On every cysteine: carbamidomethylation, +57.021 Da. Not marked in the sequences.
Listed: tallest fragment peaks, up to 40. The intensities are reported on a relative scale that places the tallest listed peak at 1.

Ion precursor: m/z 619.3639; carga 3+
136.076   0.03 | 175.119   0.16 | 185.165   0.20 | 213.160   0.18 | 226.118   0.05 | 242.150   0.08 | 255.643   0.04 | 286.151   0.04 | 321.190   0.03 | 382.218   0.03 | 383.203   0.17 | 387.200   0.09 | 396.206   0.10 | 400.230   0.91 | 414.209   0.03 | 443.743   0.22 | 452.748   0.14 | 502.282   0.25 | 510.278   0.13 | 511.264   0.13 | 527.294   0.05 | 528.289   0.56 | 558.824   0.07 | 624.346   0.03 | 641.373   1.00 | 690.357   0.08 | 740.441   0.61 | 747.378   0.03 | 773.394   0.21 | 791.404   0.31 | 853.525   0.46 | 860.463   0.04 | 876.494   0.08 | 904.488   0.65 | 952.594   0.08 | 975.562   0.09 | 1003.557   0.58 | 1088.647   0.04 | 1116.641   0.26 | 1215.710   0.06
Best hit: (ac)-GASRLYTLVLVLQPQR (secure)
Modified residues: acetylation on the N-terminus
Formula: C84H142N24O23
Monoisotopic mass: 1855.0680 Da
Error: +1.0 ppm
Share of listed intensity explained: 99%
Bond coverage: 11 of 15
Protein match: Oxidized purine nucleoside triphosphate hydrolase (NUDT1, P36639)
Protein positions: 2-17
Taxon: Homo sapiens
Assigned peaks: 136.076: Imm-Y | 175.119: y1 | 185.165: int LV-CO | 213.160: int LV | 226.118: int QP | 242.150: int LQ | 286.151: y2-NH3 | 321.190: y5²⁺ | 382.218: y3-H2O | 383.203: y3-NH3 | 387.200: b7-H2O²⁺ | 396.206: b7²⁺ | 400.230: y3 | 414.209: b4 | 443.743: b8-H2O²⁺ | 452.748: b8²⁺ | 502.282: b9²⁺ | 510.278: y4-H2O | 511.264: y4-NH3 | 527.294: b5 | 528.289: y4 | 558.824: b10²⁺ | 624.346: y5-NH3 | 641.373: y5 | 690.357: b6 | 740.441: y6 | 773.394: b7-H2O | 791.404: b7 | 853.525: y7 | 876.494: a8 | 904.488: b8 | 952.594: y8 | 975.562: a9 | 1003.557: b9 | 1088.647: a10 | 1116.641: b10 | 1215.710: b11

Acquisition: Organism(s): Homo sapiens. The enzyme used for digestion was trypsin. Fragmentation technique: HCD.